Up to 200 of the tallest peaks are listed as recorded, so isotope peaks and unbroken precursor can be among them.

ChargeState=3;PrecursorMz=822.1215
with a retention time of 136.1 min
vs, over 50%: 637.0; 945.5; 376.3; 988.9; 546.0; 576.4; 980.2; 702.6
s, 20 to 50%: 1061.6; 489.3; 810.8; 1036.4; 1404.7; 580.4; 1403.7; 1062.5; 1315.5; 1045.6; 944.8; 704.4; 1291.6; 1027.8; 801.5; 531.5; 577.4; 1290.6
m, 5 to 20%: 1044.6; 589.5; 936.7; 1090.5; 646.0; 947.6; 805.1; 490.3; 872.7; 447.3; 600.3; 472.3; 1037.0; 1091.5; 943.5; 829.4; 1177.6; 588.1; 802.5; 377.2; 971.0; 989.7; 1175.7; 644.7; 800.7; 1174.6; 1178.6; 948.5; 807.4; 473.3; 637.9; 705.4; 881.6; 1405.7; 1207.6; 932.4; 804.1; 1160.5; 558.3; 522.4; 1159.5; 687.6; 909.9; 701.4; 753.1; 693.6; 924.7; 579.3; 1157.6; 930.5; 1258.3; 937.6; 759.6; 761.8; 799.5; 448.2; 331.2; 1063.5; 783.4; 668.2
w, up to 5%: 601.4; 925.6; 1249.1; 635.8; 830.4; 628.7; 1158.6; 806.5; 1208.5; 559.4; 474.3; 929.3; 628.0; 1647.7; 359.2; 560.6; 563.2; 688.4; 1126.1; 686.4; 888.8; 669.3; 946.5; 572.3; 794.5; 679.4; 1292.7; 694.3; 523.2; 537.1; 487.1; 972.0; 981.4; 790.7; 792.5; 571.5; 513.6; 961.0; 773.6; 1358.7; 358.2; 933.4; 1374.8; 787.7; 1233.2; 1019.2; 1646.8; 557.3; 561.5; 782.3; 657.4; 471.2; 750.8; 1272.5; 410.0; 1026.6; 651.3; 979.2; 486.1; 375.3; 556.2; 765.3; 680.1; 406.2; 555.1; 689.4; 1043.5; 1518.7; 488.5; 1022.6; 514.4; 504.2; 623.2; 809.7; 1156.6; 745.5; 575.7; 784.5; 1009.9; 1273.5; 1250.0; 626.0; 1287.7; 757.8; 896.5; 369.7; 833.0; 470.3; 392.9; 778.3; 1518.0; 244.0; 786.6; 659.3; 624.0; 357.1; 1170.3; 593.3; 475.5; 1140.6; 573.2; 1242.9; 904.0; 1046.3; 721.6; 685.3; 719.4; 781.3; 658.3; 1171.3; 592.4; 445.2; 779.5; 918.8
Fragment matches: a1 (331.2), y1 (376.3), y1 M+1 (377.2), b2 (472.3), y2 (489.3), y2 M+1 (490.3), y7++ (531.5), b7++ (546.0), y3 (576.4), y3 M+1 (577.4), b8-H2O++ (580.4), y8++ (588.1), b8++ (589.5), b3 (600.3), b3 M+1 (601.4), b9-H2O++ (637.0), y9++ (644.7), b9++ (646.0), y4-H2O (686.4), b4 (701.4), b10++ (702.6), y4 (704.4), y4 M+1 (705.4), b5 (829.4), b5 M+1 (830.4), y6-NH3 (930.5), b6 (943.5), b14++ (944.8), y6 (947.6), y6 M+1 (948.5), b15++ (988.9), b16-H2O++ (1036.4), y7-NH3 or y16-H2O++ (1044.6), y7 (1061.6), y7 M+1 (1062.5), b7 (1090.5), b7 M+1 (1091.5), y8 (1174.6), b8 (1177.6), b8 M+1 (1178.6), y9 (1287.7), b9 (1290.6), y10 (1374.8), b10 (1403.7), b12 (1646.8)
Leading candidate: (+229.16)-EIQTQNFSLINENQSLK(+229.16)
Chance of being right: 99%
Other contenders: none in contention
Mods: a TMT 6/10/11-plex tag on the N-terminus and a TMT 6/10/11-plex tag on K17 | Theoretical neutral mass: 2463.3375 Da | Error: +2.1 ppm | Intensity explained: 53% | Bonds covered: 15 of 16 | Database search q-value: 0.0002 | Protein: CASP8-associated protein 2 (CASP8AP2, Q9UKL3) | Species: Homo sapiens

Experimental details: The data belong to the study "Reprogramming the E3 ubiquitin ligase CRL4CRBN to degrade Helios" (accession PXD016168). Material from Homo sapiens was analysed. Sample conditions: run type: fraction series; strain: Jurkat; material: cells; health: T-cell acute lymphoblastic leukemia cell line; time: 4 hours; tmt channels: vehicle (DMSO) x3, ALV1 1 µM, ALV2 1 µM; fraction: 1. Digest: trypsin. MS instrument: Orbitrap Fusion Lumos | fragmentation: CID. Fragments were measured at unit resolution, so match them within 0.5 m/z.